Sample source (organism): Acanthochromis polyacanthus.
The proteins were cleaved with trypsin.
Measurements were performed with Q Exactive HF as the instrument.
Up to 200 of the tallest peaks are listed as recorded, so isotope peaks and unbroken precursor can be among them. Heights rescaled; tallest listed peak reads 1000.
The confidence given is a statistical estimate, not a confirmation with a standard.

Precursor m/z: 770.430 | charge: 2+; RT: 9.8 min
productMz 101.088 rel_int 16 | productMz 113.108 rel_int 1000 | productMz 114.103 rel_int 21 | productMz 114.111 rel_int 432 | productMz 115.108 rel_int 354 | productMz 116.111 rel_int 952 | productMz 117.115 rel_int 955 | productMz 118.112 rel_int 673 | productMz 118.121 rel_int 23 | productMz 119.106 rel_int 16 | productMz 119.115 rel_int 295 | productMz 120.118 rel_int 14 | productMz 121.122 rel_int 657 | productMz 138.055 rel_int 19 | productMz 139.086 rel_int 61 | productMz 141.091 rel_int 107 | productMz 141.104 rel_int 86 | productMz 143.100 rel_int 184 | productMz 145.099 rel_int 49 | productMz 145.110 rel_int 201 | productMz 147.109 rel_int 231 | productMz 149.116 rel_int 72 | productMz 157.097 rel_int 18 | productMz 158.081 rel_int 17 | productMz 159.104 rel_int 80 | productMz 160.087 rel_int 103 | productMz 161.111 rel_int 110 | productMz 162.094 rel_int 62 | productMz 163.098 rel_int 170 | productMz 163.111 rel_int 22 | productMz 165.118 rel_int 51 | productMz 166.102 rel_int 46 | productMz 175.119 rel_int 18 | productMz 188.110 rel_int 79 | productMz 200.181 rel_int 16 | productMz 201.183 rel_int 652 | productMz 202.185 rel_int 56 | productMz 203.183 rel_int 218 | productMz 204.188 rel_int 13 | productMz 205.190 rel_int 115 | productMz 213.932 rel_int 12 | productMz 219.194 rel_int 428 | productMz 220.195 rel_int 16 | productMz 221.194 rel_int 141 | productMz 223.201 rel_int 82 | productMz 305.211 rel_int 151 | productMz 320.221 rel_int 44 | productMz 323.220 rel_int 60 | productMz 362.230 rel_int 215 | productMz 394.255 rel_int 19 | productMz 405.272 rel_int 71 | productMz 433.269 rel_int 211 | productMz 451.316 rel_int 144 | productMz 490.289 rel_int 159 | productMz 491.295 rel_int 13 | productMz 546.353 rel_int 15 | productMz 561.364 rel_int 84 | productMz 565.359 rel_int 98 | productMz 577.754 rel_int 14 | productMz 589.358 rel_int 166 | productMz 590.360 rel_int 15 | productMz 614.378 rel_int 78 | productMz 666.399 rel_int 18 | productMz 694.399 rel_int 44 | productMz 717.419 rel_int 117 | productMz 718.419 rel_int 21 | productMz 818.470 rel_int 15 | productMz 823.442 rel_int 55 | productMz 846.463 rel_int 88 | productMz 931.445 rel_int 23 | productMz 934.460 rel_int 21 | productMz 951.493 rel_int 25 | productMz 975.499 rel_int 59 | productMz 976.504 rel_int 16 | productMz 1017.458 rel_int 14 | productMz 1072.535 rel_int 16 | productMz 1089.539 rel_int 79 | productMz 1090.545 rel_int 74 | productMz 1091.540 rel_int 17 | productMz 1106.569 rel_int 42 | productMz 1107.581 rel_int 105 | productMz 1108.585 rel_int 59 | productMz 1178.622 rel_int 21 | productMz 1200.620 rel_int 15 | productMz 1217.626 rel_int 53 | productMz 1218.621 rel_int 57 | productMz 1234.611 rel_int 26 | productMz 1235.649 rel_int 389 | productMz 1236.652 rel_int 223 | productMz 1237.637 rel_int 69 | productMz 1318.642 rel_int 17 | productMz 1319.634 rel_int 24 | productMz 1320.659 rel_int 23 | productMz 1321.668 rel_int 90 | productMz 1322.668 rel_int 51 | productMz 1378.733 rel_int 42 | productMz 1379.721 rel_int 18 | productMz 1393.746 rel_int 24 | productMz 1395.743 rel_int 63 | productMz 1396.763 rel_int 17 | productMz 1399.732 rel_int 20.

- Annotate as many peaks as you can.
  451.316 -> y1 +K(+304.21), 565.359 -> y2 +N, 694.399 -> y3 +E, 823.442 -> y4 +E, 951.493 -> y5 +Q, 1107.581 -> y7 +GV, 1178.622 -> y8 +A, 362.230 -> b1 +(+304.21)-G, 433.269 -> b2 +A, 490.289 -> b3 +G, 589.358 -> b4 +V, 717.419 -> b5 +Q, 846.463 -> b6 +E, 975.499 -> b7 +E, 1089.539 -> b8 +N, 934.460 -> y5-NH3, 405.272 -> a2, 561.364 -> a4, 305.211 -> cleaved tag, 113.108 -> reporter, 114.103 -> reporter, 114.111 -> reporter, 115.108 -> reporter, 116.111 -> reporter, 117.115 -> reporter, 118.112 -> reporter, 118.121 -> reporter, 119.106 -> reporter, 119.115 -> reporter, 120.118 -> reporter, 121.122 -> reporter, 491.295 -> b3 iso1, 590.360 -> b4 iso1, 718.419 -> b5 iso1, 976.504 -> b7 iso1, 1090.545 -> b8 iso1, 1091.540 -> b8 iso2, 1108.585 -> y7 iso1

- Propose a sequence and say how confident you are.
  #1 (+304.21)-GAGVQEENK(+304.21) | 99%

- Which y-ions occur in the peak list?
  y1, y2, y3, y4, y5, y7 and y8.

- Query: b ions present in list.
  b1, b2, b3, b4, b5, b6, b7 and b8.